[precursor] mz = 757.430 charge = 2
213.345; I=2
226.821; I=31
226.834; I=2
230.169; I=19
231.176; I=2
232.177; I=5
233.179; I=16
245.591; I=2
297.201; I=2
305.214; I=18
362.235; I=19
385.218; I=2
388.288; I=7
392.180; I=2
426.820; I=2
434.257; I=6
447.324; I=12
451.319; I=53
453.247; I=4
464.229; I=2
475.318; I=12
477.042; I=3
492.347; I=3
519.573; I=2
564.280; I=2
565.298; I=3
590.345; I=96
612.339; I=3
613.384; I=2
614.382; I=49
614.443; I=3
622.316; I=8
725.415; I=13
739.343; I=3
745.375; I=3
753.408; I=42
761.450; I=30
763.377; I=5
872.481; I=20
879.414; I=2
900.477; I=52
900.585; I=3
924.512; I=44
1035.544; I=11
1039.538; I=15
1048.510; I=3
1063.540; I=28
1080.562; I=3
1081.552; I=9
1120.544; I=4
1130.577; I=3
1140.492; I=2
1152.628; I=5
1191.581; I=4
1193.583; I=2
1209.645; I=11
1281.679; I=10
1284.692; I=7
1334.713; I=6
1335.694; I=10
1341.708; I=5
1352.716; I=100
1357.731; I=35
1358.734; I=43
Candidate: [TMTpro]-GLDYFYK[TMTpro] [0.99]
PTMs: a TMTpro tag on the N-terminus and a TMTpro tag on K7; Elemental formula: C61[13C]14H110N10[15N]4O18; Theoretical neutral mass: 1512.8474 Da; Explained intensity: 56%; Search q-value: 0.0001; Taxon: Bdellovibrio bacteriovorus; Observed mass: 1512.845 Da
Identified fragments: 305.214 is tag ion; 362.235 is b1; 392.180 is LDY internal; 447.324 is a2; 451.319 is y1; 475.318 is b2; 590.345 is b3; 614.382 is y2; 725.415 is a4; 753.408 is b4; 761.450 is y3; 872.481 is a5; 900.477 is b5; 924.512 is y4; 1035.544 is a6; 1039.538 is y5; 1063.540 is b6; 1152.628 is y6

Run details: Organism: Bdellovibrio bacteriovorus HD100. Sample conditions: strain: HD100 and K-12 MG1655; material: cell pellet; genotype: wild type; medium: Ca/HEPES buffer. The peptides come from proteins digested with trypsin. MS/MS acquired on Orbitrap Fusion Lumos.